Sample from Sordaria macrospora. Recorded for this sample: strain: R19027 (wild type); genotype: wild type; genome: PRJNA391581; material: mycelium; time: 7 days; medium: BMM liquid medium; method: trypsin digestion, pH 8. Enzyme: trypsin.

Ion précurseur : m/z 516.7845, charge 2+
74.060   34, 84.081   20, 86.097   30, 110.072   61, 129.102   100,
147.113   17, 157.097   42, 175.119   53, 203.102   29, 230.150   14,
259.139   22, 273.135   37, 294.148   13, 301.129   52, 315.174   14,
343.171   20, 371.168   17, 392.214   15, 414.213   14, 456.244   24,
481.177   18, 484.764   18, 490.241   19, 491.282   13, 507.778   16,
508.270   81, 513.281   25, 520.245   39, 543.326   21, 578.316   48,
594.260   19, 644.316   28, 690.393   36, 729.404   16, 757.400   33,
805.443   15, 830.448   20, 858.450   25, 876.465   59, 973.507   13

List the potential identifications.
* RGEFPGLTR, almost certain

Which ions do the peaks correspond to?
74.060 [immonium T] | 86.097 [immonium L/I] | 175.119 [y1] | 259.139 [y2-NH3] | 294.148 [b5^2+] | 315.174 [a3] | 343.171 [b3] | 490.241 [b4] | 507.778 [precursor-H2O^2+] | 508.270 [precursor-NH3^2+] | 543.326 [y5] | 644.316 [b6] | 690.393 [y6] | 729.404 [a7] | 757.400 [b7] | 830.448 [a8] | 858.450 [b8] | 876.465 [y8]
Likely co-fragmented peptide: GVANLSVSASK [z=2] - 147.113 [y1] | 157.097 [b2] | 392.214 [y4] | 491.282 [y5] | 578.316 [y6] | 805.443 [y8]